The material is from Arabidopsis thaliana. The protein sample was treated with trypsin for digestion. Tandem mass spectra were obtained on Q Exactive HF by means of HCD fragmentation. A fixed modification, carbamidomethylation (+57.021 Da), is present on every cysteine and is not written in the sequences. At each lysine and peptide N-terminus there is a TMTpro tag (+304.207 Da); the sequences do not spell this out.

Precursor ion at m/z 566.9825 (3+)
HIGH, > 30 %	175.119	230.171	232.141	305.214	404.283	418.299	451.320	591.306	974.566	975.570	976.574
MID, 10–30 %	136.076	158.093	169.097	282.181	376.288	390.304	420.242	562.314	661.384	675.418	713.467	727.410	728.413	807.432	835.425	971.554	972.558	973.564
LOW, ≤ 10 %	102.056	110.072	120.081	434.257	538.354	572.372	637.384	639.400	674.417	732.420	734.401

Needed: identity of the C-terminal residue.
K = lysine.

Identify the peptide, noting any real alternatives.
1. DNGPFINGEK (secure, 99%)

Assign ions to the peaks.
{"102.056": "immonium E", "120.081": "immonium F", "305.214": "cleaved tag", "420.242": "b1", "451.320": "y1", "591.306": "b3", "637.384": "y3", "734.401": "y4-NH3", "807.432": "a5", "835.425": "b5"}

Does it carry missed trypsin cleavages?
No site was missed.